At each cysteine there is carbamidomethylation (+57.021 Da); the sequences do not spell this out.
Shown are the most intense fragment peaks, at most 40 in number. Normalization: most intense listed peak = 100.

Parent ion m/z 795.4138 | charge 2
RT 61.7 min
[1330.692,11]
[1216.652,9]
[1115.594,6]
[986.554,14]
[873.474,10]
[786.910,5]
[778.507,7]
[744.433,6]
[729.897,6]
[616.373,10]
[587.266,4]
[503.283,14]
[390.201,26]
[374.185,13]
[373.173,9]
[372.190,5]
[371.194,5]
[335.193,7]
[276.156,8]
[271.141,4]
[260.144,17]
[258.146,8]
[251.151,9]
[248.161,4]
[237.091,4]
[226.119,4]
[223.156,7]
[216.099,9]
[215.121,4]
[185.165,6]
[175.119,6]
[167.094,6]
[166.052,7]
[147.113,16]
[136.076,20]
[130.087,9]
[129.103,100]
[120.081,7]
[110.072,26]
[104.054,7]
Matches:
* MKNTELEQLINEK, probability 0.99
PTMs: none | Chemical formula: C67H116N18O24S | Theoretical neutral mass: 1588.8131 Da | Mass error: -0.0 ppm | Order not fixed by the main ion series: none
Matched peaks:
y1 147.11
y2 276.16
y3 390.20
y4 503.28
y5 616.37
y6 744.43
y7 873.47
y8 986.55
y9 1115.59
y10 1216.65
y11 1330.69
y12 2+ 729.90
b2 260.14
b3 374.19
y1-H2O 129.10
y1-NH3 130.09
y2-H2O 258.15
y3-H2O 372.19
y3-NH3 373.17
prec-NH3 2+ 786.91
NT internal 216.10
LEQ internal 371.19
immonium M 104.05

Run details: Digestion of the proteins employed trypsin. Recorded with HCD fragmentation (instrument: Q Exactive HF).